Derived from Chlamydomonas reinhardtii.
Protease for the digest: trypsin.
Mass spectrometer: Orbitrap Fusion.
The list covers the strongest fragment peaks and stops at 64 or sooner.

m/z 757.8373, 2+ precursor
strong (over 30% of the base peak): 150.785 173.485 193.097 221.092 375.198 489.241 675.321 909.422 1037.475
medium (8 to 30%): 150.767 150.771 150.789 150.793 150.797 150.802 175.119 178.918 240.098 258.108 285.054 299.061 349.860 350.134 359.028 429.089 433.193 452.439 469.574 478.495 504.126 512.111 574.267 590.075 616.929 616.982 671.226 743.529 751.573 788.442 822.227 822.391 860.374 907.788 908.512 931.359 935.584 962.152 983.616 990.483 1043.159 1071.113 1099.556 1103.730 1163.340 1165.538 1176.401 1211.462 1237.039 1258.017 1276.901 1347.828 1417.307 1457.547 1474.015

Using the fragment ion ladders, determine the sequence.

The uncharged mass of the precursor at m/z 757.8373 (2+) is 1513.660 Da.

The y series is read from the C-terminus and starts from water plus a proton (19.018):
y1 175.119: +156.101 = R
y3 375.198: +200.079 = tentatively A + E, or C + P, order unknown
y4 489.241: +114.043 = N
y5 675.321: +186.080 = W
y6 822.391: +147.070 = F
y7 909.422: +87.031 = S
y8 1037.475: +128.053 = Q
y9 1165.538: +128.063 = Q
Last y -> MH+ (whole peptide): 349.13 = tentatively W + Y, order unknown

The b-ion series, read from the N-terminus, with a start of 1.007 (one proton):
b2 221.092: +220.085 = tentatively G + Y, order unknown
b3 350.134: +129.042 = E

What the steps support is <220.085>EQQSFWN<200.079>R; they leave the rest open.

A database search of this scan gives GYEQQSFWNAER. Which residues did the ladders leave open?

- GY: calculated 220.085, observed 220.085
- AE: calculated 200.080, observed 200.079
The peptide's calculated mass is 1513.659 Da.

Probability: 0.99
Ion assignments: 175.119 -> y1, 193.097 -> a2, 221.092 -> b2, 350.134 -> b3, 375.198 -> y3, 489.241 -> y4, 574.267 -> y9-H2O²⁺, 675.321 -> y5, 822.391 -> y6, 909.422 -> y7, 1037.475 -> y8, 1165.538 -> y9